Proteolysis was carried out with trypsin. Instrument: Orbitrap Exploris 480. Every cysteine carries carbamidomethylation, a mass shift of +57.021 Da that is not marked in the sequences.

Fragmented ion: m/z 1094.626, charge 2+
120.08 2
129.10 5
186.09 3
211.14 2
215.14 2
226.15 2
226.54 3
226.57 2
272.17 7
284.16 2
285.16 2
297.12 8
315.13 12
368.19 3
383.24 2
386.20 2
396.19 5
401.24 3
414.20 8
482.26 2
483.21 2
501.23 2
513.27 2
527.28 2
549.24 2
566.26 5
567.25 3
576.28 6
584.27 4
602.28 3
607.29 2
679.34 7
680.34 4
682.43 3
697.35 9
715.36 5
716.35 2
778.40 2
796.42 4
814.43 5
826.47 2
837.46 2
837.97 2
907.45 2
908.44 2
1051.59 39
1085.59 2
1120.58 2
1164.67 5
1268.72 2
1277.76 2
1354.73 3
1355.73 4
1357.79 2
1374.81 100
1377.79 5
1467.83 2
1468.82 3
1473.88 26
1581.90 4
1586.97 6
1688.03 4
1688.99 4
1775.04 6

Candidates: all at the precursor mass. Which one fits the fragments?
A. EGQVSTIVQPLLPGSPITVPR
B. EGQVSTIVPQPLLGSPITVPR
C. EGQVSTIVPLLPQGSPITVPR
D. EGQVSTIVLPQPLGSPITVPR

Pick C, EGQVSTIVPLLPQGSPITVPR. For the b and y ions, the match counts are 14 for A, 15 for B, 17 for C and 15 for D.

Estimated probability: 0.90
Peak labels: 272.17 [y2], 682.43 [y6], 826.47 [y8], 1051.59 [y10], 1164.67 [y11], 1277.76 [y12], 1374.81 [y13], 1473.88 [y14], 1586.97 [y15], 1688.03 [y16], 1775.04 [y17], 315.13 [b3], 414.20 [b4], 501.23 [b5], 602.28 [b6], 715.36 [b7], 814.43 [b8], 1357.79 [y13-NH3], 297.12 [b3-H2O], 396.19 [b4-H2O], 483.21 [b5-H2O], 584.27 [b6-H2O], 697.35 [b7-H2O], 796.42 [b8-H2O], 386.20 [a4], 186.09 [internal GQ], 211.14 [internal PL], 215.14 [internal TI], 285.16 [internal GQV], 401.24 [internal VSTI]